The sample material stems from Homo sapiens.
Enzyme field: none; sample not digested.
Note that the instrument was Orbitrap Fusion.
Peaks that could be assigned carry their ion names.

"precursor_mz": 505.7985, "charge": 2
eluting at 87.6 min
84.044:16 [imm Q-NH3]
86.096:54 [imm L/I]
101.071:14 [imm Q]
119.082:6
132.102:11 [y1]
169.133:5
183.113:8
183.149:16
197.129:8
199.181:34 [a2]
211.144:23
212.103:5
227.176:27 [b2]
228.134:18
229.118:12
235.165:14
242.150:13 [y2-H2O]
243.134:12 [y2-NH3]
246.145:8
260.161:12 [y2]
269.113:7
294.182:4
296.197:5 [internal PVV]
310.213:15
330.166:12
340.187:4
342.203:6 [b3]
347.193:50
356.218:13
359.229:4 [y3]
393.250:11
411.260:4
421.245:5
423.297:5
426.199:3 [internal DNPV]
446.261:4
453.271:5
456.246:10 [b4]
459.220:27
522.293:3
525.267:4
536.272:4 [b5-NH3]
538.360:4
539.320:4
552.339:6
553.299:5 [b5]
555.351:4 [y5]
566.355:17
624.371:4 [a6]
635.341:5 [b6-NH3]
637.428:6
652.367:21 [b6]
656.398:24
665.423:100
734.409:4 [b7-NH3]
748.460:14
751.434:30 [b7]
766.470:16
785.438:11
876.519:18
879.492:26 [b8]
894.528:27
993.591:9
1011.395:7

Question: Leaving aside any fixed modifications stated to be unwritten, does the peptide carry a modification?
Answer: No, nothing to report.

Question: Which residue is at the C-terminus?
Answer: Leucine or isoleucine (L/I).

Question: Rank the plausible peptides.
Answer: ILDNPVVQL (99%)

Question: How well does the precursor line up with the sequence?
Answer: That is an error of +1.6 ppm, since the calculated m/z is 505.7977.

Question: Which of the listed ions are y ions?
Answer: y1, y2, y3 and y5.

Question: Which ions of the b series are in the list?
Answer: b2, b3, b4, b5, b6, b7 and b8.

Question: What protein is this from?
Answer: Ubiquitin-associated domain-containing protein 1 (UBAC1, Q9BSL1), residues 350 to 358.